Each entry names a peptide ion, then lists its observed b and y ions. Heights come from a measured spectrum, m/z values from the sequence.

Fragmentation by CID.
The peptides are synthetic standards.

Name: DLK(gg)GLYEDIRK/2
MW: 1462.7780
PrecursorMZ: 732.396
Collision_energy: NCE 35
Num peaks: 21
303.214 7 y2
402.716 3 b6^2+
416.298 41 y3
471.256 49 b3
497.272 1 y8^2+
528.278 5 b4
531.325 15 y4
618.341 87 y9^2+
641.362 17 b5
659.344 9 b10^2+
660.367 19 y5
674.883 57 y10^2+
804.425 9 b6
823.431 51 y6
933.468 12 b7
936.515 14 y7
993.536 100 y8
1048.495 17 b8
1161.579 6 b9
1235.674 3 y9
1317.680 4 b10

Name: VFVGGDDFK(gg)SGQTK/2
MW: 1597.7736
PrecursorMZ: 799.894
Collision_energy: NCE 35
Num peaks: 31
247.144 11 b2
248.160 6 y2
346.213 5 b3
376.219 2 y3
403.234 3 b4
433.241 14 y4
455.243 1 y7^2+
460.255 1 b5
512.757 1 y8^2+
520.273 43 y5
570.270 4 y9^2+
575.282 6 b6
598.781 9 y10^2+
627.291 47 y11^2+
676.826 100 y12^2+
690.309 9 b7
726.841 2 b13^2+
750.360 17 y13^2+
762.410 22 y6
837.378 5 b8
909.479 21 y7
1024.506 19 y8
1079.516 18 b9
1139.533 10 y9
1166.548 7 b10
1196.554 19 y10
1223.569 1 b11
1253.576 53 y11
1351.628 6 b12
1352.644 17 y12
1452.675 3 b13

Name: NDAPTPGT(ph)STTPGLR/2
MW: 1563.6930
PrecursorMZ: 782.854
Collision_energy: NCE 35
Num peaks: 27
230.077 6 b2
301.114 25 b3
366.206 1 y7^2+
398.167 3 b4
442.277 24 y4
456.713 2 y8^2+
485.224 2 y9^2+
499.215 14 b5
533.750 31 y10^2+
543.325 10 y5
584.274 6 y11^2+
596.267 2 b6
632.800 100 y12^2+
644.373 2 y6
653.289 3 b7
668.319 61 y13^2+
725.832 11 y14^2+
731.405 3 y7
834.303 2 b8
912.419 2 y8
969.440 6 y9
1022.383 2 b10
1066.493 87 y10
1123.430 4 b11
1167.541 5 y11
1264.593 26 y12
1390.589 2 b14

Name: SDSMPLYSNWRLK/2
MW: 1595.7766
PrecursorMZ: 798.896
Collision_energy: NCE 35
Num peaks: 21
260.197 1 y2
290.098 7 b3
416.298 4 y3
421.139 1 b4
483.761 2 y7^2+
540.303 3 y8^2+
588.830 100 y9^2+
602.377 6 y4
631.276 2 b6
654.350 13 y10^2+
697.866 91 y11^2+
716.420 10 y5
725.843 3 b12^2+
755.380 2 y12^2+
803.452 13 y6
966.516 27 y7
1079.600 7 y8
1176.652 70 y9
1181.493 1 b10
1337.594 4 b11
1450.678 5 b12

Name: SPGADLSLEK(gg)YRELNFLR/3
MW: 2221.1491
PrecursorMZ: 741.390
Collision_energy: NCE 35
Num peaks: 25
242.114 3 b3
313.151 4 b4
428.178 6 b5
474.275 3 y7^2+
541.262 8 b6
549.314 2 y4
555.806 7 y8^2+
628.294 2 b7
662.398 3 y5
676.875 19 y9^2+
716.365 4 b12^2+
780.886 1 b13^2+
791.441 3 y6
797.939 30 y11^2+
841.455 48 y12^2+
870.420 1 b9
894.450 1 b15^2+
897.997 60 y13^2+
947.542 4 y7
955.510 100 y14^2+
967.984 4 b16^2+
991.029 19 y15^2+
1019.539 47 y16^2+
1024.526 2 b17^2+
1068.066 2 y17^2+

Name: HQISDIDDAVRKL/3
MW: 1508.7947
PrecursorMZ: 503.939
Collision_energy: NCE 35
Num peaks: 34
233.624 2 b4^2+
258.187 4 y4^2+
260.197 5 y2
266.125 22 b2
293.705 36 y5^2+
347.680 4 b6^2+
351.219 59 y6^2+
379.209 12 b3
405.193 5 b7^2+
408.732 38 y7^2+
416.298 23 y3
462.707 3 b8^2+
465.274 88 y8^2+
466.241 76 b4
498.225 6 b9^2+
515.366 35 y4
522.788 5 y9^2+
547.759 5 b10^2+
566.304 27 y10^2+
581.268 95 b5
586.404 28 y5
622.846 100 y11^2+
625.810 13 b11^2+
686.875 31 y12^2+
689.857 32 b12^2+
694.352 24 b6
701.430 37 y6
809.379 26 b7
816.457 29 y7
924.406 16 b8
929.541 2 y8
995.443 4 b9
1044.568 1 y9
1131.600 4 y10